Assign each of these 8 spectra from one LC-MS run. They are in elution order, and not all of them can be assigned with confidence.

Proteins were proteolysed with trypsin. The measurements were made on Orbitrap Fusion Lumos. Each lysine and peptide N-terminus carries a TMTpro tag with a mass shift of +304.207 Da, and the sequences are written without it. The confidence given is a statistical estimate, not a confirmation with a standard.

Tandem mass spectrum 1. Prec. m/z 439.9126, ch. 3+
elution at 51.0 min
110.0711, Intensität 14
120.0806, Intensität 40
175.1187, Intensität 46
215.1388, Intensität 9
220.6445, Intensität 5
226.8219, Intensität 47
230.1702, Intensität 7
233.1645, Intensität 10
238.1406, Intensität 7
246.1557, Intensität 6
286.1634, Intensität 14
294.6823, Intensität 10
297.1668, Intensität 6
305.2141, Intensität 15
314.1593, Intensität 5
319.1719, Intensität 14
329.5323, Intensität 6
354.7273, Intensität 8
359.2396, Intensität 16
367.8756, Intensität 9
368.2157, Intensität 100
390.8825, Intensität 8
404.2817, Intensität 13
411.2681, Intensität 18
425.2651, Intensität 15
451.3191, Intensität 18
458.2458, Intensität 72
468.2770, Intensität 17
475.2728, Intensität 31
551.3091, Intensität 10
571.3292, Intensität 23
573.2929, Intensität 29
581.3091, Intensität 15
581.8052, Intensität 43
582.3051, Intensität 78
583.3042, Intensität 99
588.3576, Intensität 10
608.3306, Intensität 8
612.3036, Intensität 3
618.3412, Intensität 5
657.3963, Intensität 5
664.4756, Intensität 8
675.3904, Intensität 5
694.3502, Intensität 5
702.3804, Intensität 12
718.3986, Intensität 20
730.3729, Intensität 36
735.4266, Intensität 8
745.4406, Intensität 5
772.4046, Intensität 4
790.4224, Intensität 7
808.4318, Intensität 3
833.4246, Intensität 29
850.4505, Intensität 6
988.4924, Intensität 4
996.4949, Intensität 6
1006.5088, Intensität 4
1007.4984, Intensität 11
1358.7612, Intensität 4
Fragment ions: F immonium (120.0806), y1 (175.1187), y4 2+ (238.1406), y5 2+ (294.6823), intact tag (305.2141), y6 2+ (368.2157), y4-NH3 (458.2458), b1 (468.2770), y4 (475.2728), y5-NH3 (571.3292), b2 (583.3042), y5 (588.3576), a3 (702.3804), y6-NH3 (718.3986), b3 (730.3729), y6 (735.4266), y7-NH3 (833.4246), y7 (850.4505)
Putative peptide: YDFIGSRR, very strong
Modified residues: only the fixed ones
Chemical formula: C53[13C]7H93N15[15N]2O16
Mass error: -0.2 ppm
Observed mass: 1316.716 Da

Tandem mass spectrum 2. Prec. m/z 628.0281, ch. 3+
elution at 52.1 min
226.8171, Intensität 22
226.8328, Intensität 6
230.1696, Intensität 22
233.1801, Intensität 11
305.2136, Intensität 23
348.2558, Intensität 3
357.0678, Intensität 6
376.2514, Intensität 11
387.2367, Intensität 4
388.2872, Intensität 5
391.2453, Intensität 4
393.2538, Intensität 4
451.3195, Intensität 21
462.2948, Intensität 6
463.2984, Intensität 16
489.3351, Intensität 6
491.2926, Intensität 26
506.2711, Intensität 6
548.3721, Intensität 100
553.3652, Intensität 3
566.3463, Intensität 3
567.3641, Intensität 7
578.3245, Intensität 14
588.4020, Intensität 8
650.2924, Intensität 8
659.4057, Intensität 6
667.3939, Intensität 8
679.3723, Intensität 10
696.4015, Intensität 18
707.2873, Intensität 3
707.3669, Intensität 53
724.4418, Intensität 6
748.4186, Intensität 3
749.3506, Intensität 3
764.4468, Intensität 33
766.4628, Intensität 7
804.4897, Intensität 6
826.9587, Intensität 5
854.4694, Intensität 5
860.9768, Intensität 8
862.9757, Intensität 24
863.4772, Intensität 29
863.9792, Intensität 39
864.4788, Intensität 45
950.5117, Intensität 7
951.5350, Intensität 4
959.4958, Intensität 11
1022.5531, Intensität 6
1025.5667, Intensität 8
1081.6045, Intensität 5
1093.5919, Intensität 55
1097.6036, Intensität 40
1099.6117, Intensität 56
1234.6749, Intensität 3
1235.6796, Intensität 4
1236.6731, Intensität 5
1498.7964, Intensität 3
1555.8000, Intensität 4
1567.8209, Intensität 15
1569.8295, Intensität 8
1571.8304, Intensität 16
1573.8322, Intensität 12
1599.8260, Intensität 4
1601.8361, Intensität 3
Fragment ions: intact tag (305.2136), a1 (348.2558), b1 (376.2514), b3 2+ (462.2948), b5 2+ (567.3641), y6 (650.2924), y10 2+ (696.4015), b9 2+ (724.4418), y7 (749.3506), b11 2+ (854.4694), y9 (959.4958)
Putative peptide: ADKPLVGTGMER, strong
Modified residues: only the fixed ones
Chemical formula: C69[13C]14H142N18[15N]4O24S
Mass error: -0.8 ppm
Observed mass: 1881.062 Da

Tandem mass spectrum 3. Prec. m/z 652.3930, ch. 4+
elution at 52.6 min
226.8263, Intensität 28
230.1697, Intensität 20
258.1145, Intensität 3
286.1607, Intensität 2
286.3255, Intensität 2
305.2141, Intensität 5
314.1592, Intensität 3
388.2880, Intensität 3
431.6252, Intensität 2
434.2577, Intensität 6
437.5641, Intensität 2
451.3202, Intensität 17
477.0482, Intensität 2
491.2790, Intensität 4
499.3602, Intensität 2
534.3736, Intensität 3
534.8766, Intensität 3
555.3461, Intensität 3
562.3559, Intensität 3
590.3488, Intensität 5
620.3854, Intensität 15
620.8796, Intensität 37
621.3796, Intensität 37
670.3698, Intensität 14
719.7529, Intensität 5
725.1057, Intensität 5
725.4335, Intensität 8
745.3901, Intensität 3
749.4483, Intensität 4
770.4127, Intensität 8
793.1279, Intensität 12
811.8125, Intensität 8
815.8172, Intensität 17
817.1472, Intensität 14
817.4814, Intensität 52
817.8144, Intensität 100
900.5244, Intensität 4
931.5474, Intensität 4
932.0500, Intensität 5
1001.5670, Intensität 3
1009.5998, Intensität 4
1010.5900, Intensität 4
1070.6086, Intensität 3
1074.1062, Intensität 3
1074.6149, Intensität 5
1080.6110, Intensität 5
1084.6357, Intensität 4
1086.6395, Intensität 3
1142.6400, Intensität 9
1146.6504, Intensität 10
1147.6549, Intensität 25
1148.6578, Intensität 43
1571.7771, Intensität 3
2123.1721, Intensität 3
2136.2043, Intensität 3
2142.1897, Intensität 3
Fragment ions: intact tag (305.2141), b1 (434.2577), y1 (451.3202), b2 (491.2790), y4 2+ (534.3736), y4 2+ 13C (534.8766), b5 2+ (555.3461), a3 (562.3559), b3 (590.3488), b7 2+ (670.3698), y12 3+ (725.1057), y12 3+ 13C (725.4335), y8 2+ (749.4483), b9 2+ (770.4127)
Putative peptide: EGVSKDDAEALKK, strong
Modified residues: only the fixed ones
Chemical formula: C90[13C]28H200N20[15N]8O35
Mass error: -0.2 ppm
Observed mass: 2605.543 Da

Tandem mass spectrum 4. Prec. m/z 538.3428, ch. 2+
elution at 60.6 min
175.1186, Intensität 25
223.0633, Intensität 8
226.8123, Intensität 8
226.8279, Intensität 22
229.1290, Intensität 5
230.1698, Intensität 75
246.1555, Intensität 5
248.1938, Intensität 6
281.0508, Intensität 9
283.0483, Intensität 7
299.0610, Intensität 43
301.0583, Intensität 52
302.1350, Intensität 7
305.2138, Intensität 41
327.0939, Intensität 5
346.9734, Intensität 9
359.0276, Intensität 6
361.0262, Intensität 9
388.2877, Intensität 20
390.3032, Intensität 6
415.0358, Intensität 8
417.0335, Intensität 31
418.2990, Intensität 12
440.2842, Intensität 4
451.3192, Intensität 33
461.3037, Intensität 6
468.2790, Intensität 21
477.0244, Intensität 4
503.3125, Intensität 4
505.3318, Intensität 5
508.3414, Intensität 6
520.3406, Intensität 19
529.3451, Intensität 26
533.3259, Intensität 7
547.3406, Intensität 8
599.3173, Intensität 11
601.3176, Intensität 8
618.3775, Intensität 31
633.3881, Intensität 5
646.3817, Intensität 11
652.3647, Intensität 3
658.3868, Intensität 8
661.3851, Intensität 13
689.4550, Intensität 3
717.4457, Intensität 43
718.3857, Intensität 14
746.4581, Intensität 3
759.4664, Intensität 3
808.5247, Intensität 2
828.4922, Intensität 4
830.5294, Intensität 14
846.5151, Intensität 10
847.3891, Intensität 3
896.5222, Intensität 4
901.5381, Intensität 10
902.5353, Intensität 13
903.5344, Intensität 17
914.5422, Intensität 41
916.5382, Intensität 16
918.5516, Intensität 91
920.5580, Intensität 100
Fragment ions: y1 (175.1186), y2-NH3 (229.1290), y2 (246.1555), intact tag (305.2138), a1 (390.3032), b1 (418.2990), y5 (529.3451), b2 (547.3406), b3 (618.3775), y6 (658.3868), a4 (689.4550), b4 (717.4457), b5 (830.5294)
Putative peptide: IEAVIAR, weak; IEAVLAR, weak
The I/L forms fit the peaks equally well.
Observed mass: 1074.671 Da
Apparently also in the isolation window: GVGQIHPIFADR [z=3] - b2 (461.3037), b4 (646.3817), y6 (718.3857), b5 (759.4664), b6 (896.5222)

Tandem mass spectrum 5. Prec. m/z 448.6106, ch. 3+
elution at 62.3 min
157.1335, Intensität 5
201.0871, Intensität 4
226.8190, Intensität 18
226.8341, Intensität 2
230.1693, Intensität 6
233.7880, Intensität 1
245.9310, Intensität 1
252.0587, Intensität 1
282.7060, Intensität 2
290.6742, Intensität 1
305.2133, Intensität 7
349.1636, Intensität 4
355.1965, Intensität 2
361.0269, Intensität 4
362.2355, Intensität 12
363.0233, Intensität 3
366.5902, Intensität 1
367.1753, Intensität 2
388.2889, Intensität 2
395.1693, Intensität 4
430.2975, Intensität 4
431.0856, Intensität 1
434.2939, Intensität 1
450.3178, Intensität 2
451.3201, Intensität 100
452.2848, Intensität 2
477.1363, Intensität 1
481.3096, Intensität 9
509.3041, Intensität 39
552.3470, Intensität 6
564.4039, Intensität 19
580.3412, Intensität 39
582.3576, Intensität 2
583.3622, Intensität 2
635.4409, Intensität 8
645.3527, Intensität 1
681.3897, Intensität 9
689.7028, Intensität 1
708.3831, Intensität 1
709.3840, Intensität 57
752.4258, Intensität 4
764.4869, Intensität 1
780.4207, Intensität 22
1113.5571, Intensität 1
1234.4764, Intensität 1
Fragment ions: int AE (201.0871), y2 2+ (282.7060), intact tag (305.2133), b1 (362.2355), y1-NH3 (434.2939), y1 (451.3201), a2 (481.3096), b2 (509.3041), a3 (552.3470), y2 (564.4039), b3 (580.3412), y3 (635.4409), a4 (681.3897), b4 (709.3840), a5 (752.4258), y4 (764.4869), b5 (780.4207)
Putative peptide: GFAEAIK, very strong
Modified residues: only the fixed ones
Chemical formula: C50[13C]14H104N10[15N]4O16
Mass error: -0.5 ppm
Organism: Bdellovibrio bacteriovorus
Observed mass: 1342.810 Da

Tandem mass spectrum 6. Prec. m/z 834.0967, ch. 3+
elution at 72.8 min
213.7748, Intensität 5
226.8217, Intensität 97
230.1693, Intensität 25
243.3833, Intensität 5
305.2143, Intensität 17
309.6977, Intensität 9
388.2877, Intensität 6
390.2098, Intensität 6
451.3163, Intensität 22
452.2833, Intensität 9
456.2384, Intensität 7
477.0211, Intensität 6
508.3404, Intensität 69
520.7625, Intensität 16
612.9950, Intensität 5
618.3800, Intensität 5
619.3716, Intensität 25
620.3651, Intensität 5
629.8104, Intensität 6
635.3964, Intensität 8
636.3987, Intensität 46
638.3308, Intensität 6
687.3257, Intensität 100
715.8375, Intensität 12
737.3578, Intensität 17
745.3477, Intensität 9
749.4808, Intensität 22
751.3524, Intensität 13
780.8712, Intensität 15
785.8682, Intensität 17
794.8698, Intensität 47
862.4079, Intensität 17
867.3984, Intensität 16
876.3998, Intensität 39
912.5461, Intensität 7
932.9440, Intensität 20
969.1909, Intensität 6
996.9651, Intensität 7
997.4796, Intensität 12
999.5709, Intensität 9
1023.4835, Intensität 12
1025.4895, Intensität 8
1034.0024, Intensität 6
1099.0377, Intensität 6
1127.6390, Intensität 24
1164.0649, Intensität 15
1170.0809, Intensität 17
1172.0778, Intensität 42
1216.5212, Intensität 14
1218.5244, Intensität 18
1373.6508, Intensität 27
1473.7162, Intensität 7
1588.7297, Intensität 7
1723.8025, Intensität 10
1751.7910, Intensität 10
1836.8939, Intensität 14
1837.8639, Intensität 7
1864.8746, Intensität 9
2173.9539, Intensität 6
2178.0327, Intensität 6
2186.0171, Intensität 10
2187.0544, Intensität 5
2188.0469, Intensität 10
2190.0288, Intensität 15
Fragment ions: intact tag (305.2143), b4-NH3 2+ (390.2098), y1 (451.3163), b1 (452.2833), b5 2+ (456.2384), y2 (508.3404), b6 2+ (520.7625), y3-NH3 (619.3716), b8 2+ (629.8104), y3 (636.3987), b9 2+ (687.3257), b10 2+ (715.8375), y4 (749.4808), b11 2+ (751.3524), b12-H2O 2+ (785.8682), b12 2+ (794.8698), b13-H2O 2+ (867.3984), b13 2+ (876.3998), y5 (912.5461), b14 2+ (932.9440), b15 2+ (996.9651), y6 (999.5709), b6-NH3 (1023.4835), b16 2+ (1025.4895), y8 (1127.6390), b9 (1373.6508), b12 (1588.7297), a13 (1723.8025), b13 (1751.7910), a14 (1836.8939), b14 (1864.8746)
Putative peptide: FMGRDEFADGASYLQGK, very strong
Modified residues: only the fixed ones
Chemical formula: C99[13C]14H172N24[15N]4O33S
Mass error: -1.2 ppm
Observed mass: 2499.268 Da

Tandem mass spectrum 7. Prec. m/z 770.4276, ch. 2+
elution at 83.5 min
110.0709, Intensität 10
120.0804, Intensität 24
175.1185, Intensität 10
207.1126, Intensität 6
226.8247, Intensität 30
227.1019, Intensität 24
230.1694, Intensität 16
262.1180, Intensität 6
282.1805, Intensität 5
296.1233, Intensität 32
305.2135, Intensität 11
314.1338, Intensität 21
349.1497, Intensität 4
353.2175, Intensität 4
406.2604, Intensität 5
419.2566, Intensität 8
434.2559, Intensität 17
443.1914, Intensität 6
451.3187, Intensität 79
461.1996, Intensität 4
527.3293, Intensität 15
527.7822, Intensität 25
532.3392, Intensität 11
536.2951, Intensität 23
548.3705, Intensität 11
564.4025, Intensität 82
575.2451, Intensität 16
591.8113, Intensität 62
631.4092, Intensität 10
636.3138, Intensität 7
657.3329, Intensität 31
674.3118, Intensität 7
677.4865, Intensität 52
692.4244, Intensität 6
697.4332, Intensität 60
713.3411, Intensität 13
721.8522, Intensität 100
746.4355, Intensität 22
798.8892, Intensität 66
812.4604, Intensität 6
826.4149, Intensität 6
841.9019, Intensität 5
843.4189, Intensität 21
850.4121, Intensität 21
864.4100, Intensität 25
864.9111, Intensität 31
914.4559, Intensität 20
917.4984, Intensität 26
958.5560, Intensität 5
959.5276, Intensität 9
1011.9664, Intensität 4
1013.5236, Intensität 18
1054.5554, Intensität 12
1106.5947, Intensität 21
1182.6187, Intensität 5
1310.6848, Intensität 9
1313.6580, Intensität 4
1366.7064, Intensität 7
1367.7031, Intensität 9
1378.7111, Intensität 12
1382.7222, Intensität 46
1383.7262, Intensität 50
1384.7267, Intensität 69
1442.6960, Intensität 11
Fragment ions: F immonium (120.0804), y1 (175.1185), intact tag (305.2135), a1 (406.2604), b1 (434.2559), y5 (527.3293), y7 (697.4332), y8 (812.4604), b4 (843.4189), b5 (914.4559), y9 (959.5276), b6 (1013.5236), y10 (1106.5947)
Putative peptide: EFFDAVPALAR, very strong
Modified residues: only the fixed ones
Chemical formula: C66[13C]7H111N15[15N]2O19
Mass error: -0.7 ppm
Observed mass: 1538.841 Da

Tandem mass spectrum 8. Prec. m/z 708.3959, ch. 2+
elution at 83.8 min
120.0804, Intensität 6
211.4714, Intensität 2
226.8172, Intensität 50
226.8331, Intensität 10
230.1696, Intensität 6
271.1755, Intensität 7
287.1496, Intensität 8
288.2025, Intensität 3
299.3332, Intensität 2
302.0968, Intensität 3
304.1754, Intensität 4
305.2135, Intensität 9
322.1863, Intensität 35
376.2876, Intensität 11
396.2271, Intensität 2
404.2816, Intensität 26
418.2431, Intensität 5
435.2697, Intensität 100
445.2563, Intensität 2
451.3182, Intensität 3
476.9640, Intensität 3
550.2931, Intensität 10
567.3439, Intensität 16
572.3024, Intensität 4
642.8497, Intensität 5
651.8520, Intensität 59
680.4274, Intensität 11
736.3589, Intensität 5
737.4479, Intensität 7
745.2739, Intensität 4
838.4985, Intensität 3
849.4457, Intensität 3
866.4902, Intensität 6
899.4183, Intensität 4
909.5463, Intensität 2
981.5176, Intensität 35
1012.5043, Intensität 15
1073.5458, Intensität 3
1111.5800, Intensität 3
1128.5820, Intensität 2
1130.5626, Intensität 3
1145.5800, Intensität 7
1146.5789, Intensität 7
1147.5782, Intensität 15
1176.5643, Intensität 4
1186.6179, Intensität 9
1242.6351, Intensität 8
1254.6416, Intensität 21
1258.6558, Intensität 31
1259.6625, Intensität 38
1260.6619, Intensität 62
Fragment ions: F immonium (120.0804), y2-NH3 (271.1755), y2 (288.2025), int GED (302.0968), intact tag (305.2135), a1 (376.2876), b1 (404.2816), y3-NH3 (418.2431), y3 (435.2697), y4 (550.2931), b2 (567.3439), b8 2+ (642.8497), b3 (680.4274), y6 (736.3589), b4 (737.4479), a5 (838.4985), y7 (849.4457), b5 (866.4902), b6 (981.5176), y8 (1012.5043), b7 (1128.5820)
Putative peptide: VYLGEDFRL, very strong
Modified residues: only the fixed ones
Chemical formula: C60[13C]7H103N13[15N]2O18
Mass error: -0.6 ppm
Observed mass: 1414.777 Da